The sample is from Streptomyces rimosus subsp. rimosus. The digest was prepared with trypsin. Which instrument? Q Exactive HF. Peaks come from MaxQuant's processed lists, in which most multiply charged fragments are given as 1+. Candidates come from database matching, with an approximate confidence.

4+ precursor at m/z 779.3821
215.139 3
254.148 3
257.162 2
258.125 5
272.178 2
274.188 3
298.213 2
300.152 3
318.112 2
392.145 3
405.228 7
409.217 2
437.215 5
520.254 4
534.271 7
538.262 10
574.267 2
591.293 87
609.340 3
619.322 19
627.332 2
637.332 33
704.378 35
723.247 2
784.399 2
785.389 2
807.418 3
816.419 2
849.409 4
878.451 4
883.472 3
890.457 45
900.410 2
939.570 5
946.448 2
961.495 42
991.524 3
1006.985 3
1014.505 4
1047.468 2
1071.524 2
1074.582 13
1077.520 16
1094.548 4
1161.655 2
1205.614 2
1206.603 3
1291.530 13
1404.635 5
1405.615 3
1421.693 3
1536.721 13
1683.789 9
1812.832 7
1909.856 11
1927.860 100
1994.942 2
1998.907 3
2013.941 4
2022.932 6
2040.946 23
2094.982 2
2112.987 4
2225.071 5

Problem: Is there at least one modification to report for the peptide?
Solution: The answer is no.

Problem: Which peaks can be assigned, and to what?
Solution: 274.188 y2 +VR | 405.228 y3 +M | 534.271 y4 +E | 591.293 y5 +G | 704.378 y6 +L | 890.457 y7 +W | 961.495 y8 +A | 1074.582 y9 +I | 437.215 b4 | 538.262 b5 +T | 637.332 b6 +V | 849.409 b8 +PD | 1077.520 b10 +DL | 1205.614 b11 +K | 1421.693 b13 +SE | 1536.721 b14 +D | 1683.789 b15 +F | 1812.832 b16 +E | 1927.860 b17 +D | 2040.946 b18 +I | 2225.071 b20 +IA | 257.162 y2-NH3 | 574.267 y5-NH3 | 946.448 y16-H2O(2+) | 520.254 b5-H2O | 619.322 b6-H2O | 1909.856 b17-H2O | 2022.932 b18-H2O | 409.217 a4 | 609.340 a6 | 258.125 int(AW) | 298.213 int(IIA) | 318.112 int(GEM) | 392.145 int(EDF)

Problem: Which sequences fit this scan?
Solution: ALDHTVPDDLKSEDFEDIIAWLGEMVR, 99%

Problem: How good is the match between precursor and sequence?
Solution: Expected m/z 779.3827; deviation -0.7 ppm.

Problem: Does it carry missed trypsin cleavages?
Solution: The number of missed sites is 1: after K11.

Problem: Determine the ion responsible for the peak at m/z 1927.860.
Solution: The peak at m/z 1927.860 is the ion b17, which here means the first 17 residues (ALDHTVPDDLKSEDFED), charge 1+.

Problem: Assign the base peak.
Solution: m/z: 1927.860 | Ion: b17 | Description: the first 17 residues (ALDHTVPDDLKSEDFED), charge 1+